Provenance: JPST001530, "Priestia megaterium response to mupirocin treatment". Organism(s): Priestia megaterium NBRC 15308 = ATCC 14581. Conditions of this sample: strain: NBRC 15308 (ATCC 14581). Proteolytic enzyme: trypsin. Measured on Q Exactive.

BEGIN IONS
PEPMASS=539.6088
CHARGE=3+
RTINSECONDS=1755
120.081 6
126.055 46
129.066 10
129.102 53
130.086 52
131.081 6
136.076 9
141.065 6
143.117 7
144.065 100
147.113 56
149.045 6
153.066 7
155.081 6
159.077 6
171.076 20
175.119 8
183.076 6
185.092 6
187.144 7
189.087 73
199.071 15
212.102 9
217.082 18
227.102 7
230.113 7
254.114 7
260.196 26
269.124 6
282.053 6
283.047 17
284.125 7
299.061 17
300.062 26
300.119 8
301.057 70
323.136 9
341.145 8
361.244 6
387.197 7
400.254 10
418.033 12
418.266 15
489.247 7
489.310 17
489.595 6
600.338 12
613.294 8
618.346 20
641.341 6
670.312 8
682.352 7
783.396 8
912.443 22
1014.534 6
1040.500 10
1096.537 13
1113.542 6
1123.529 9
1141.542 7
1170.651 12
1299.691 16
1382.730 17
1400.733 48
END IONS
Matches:
  DTTERPEGIEAGTLK	99%
Chemical formula: C67H113N19O27
Monoisotopic mass: 1615.8053 Da
Error: -0.5 ppm
Matched intensity: 50%
Cleavages seen: 8 of 14
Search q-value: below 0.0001
Neutral mass: 1615.805 Da
Stretches of unproven order: D1-T2, R5-I9, E10-A11
Assigned peaks: a2 189.087, y1 147.113, y1-H2O 129.102, y1-NH3 130.086, y13 1400.733, y2 260.196, y6 618.346, b2 217.082, y13-H2O 1382.730, y12 1299.691, b2-H2O 199.071, y4 418.266, y6-H2O 600.338, y11 1170.651, internal-AG 129.066, y4-H2O 400.254, internal-AGT-H2O 212.102, b13-H2O++ 670.312, b3-H2O 300.119, internal-PEG 284.125, internal-TER 387.197, internal-PE 227.102, internal-AGT 230.113, y12-H2O++ 641.341, internal-GT-CO 131.081, y3 361.244, internal-GT 159.077, internal-GT-H2O 141.065